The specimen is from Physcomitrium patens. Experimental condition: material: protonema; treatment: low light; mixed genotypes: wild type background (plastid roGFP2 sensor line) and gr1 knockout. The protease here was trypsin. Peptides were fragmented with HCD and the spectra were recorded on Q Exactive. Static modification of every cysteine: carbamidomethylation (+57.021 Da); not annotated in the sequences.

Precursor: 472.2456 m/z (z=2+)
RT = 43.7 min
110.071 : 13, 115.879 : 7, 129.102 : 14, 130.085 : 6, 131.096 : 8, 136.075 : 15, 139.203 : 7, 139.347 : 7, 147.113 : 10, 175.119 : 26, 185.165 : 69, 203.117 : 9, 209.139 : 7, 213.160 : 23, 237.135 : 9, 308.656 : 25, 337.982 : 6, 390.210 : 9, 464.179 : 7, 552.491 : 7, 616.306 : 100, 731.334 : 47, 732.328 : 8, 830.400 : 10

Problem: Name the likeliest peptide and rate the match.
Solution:
- IVDPETNR [99%]

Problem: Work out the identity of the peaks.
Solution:
175.119: y1
185.165: a2
213.160: b2
308.656: y5^2
390.210: y3
616.306: y5
731.334: y6
830.400: y7